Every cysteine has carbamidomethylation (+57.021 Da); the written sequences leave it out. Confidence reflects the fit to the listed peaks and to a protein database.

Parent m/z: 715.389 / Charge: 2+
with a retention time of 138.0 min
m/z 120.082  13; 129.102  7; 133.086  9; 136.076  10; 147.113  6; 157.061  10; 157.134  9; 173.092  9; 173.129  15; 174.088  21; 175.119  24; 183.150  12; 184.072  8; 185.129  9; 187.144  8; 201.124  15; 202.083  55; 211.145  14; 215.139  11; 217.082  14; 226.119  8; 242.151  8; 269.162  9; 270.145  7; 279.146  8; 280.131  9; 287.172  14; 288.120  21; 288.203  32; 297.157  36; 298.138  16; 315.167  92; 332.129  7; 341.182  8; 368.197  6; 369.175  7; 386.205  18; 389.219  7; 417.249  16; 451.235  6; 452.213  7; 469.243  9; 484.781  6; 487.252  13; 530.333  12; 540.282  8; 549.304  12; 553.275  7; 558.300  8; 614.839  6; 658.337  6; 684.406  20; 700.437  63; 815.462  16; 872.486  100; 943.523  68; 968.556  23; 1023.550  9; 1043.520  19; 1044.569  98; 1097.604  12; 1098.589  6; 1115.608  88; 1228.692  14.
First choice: NSLATAGDGLIELR
Chance of being right: 0.99
Not ruled out: nothing close
Protein: Prohibitin 1 (PHB1, P35232)
Protein positions: 226-239
Species: Homo sapiens
Residues the ladder does not order: N1-S2, G9-L10
Identified fragments: y(8) = 872.486, y(10) = 1044.569, b(3) = 315.167, y(11) = 1115.608, y(9) = 943.523, y(6) = 700.437, b(2) = 202.083, b(3)-H2O = 297.157, y(2) = 288.203, y(1) = 175.119, a(2) = 174.088, b(4) = 386.205, y(3) = 417.249, y(7) = 815.462, b(3)-NH3 = 298.138, SL internal = 201.124, SL-CO internal = 173.129, a(3) = 287.172, y(12) = 1228.692, b(5) = 487.252, y(11)-H2O = 1097.604, y(4) = 530.333, y(11)-H2O++ = 549.304, LA-CO internal = 157.134, b(5)-H2O = 469.243, LA internal = 185.129, AT internal = 173.092, b(6)-H2O = 540.282, b(2)-H2O = 184.072, b(4)-NH3 = 369.175, b(4)-H2O = 368.197, y(11)-NH3 = 1098.589

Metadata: The sample was obtained from Homo sapiens. Experimental condition: material: colorectal tissue, microdissected cells (FFPE); clinical group: adenoma. The peptide ions were fragmented by HCD.